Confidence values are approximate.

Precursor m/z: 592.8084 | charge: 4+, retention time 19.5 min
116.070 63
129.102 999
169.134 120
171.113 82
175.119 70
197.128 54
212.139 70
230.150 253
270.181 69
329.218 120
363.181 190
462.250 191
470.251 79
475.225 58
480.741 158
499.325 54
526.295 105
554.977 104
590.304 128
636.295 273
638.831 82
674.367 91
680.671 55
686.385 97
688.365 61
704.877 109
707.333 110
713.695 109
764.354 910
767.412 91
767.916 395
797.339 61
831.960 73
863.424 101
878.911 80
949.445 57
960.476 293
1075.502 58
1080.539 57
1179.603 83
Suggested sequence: TKVAVISHDDKVDPVGAC[+71.0371]VGMR
Confidence in the match: 0.90
Chemical formula: C100H170N30O32S2 | Theoretical neutral mass: 2367.2039 Da | Intensity explained: 59% | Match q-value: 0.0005 | From protein: Transcription termination/antitermination protein NusA (nusA, B2UQQ4) | Neutral mass: 2367.204 Da | Order not fixed by the main ion series: T1-K2, A4-V5, S7-V12
What each peak is: 169.134 [int. PV-CO], 171.113 [int. VA], 175.119 [y1], 197.128 [int. PV], 212.139 [b2-H2O], 230.150 [b2], 270.181 [int. VAV], 329.218 [b3], 363.181 [y3], 462.250 [y4], 470.251 [b13+++], 480.741 [y9++], 499.325 [b5], 636.295 [y5], 680.671 [y19+++], 688.365 [b20+++], 704.877 [b13++], 707.333 [y6], 713.695 [y20+++], 764.354 [y7], 863.424 [y8], 878.911 [y16++], 960.476 [y9], 1075.502 [y10]

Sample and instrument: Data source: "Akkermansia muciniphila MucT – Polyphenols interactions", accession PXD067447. The sample originates from Akkermansia muciniphila ATCC BAA-835. Experimental condition: strain: MucT (ATCC BAA-835); material: cells; medium: basal medium; treatment: vehicle control; time: 12 h. The protease used was trypsin. Fragmentation by HCD; spectra measured on Orbitrap Exploris 480.